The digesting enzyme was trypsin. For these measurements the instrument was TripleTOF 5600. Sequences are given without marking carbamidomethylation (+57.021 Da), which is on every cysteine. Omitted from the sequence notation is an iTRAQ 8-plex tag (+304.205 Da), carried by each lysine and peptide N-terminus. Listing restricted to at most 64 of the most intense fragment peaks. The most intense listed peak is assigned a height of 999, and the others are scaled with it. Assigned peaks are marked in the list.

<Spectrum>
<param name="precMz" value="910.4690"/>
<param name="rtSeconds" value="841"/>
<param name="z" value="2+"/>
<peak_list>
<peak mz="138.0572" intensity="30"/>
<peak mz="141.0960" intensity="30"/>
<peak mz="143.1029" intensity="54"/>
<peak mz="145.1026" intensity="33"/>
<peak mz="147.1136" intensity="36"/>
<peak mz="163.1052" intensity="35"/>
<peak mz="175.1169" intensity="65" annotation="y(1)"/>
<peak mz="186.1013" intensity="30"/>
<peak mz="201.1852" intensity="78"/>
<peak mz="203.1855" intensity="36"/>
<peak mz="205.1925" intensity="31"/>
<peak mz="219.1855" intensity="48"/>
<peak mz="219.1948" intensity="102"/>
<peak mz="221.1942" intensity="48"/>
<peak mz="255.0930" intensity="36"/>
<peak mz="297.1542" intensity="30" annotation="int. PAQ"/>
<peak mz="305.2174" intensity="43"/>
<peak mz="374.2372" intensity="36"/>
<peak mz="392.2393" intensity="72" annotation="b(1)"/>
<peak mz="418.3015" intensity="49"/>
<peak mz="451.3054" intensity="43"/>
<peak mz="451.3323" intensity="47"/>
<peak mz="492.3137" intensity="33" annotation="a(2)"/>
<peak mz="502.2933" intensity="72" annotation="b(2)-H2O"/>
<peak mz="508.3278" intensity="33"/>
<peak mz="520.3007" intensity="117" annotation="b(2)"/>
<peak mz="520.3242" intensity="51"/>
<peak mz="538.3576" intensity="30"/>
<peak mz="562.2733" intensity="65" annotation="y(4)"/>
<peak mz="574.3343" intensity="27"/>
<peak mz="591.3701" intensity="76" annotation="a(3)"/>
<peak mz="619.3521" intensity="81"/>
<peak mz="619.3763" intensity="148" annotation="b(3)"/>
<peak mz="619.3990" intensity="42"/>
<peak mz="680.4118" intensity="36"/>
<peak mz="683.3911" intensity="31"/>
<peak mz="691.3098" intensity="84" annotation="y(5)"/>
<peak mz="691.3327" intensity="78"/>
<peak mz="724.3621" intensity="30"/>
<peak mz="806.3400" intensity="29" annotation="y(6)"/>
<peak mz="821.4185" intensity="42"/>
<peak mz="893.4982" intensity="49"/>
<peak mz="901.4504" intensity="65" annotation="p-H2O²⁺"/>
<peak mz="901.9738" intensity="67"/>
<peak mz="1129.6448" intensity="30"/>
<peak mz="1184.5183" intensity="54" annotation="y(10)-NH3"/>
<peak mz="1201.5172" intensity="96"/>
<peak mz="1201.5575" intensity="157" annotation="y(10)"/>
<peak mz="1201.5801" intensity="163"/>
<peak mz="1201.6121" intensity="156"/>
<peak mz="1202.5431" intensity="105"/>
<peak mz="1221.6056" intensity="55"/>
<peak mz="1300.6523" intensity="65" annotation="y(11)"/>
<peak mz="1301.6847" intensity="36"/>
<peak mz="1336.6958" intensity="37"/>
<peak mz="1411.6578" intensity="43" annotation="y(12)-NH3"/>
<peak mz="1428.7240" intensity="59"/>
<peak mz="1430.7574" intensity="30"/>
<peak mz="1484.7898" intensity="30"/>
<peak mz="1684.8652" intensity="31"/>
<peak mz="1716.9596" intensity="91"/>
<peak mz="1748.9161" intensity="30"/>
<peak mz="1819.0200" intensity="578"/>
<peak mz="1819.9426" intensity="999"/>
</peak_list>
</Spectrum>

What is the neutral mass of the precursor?
Using (m/z − 1.00728) × 2, the mass is 1818.923 Da.

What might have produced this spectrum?
SQVPAQVDENWSR
Estimated confidence: 99%
Next best: nothing close

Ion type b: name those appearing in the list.
b1, b2 and b3.

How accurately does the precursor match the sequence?
Against the calculated m/z of 910.4656, the error is +3.7 ppm.

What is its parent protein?
Uncharacterized protein (Ahy_B08g093252, A0A444Y5J6), residues 103 to 115 (not unique: other genes encoding it, 1).

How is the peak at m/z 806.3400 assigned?
m/z 806.3400, ion y(6), the last 6 residues (DENWSR), charge 1+.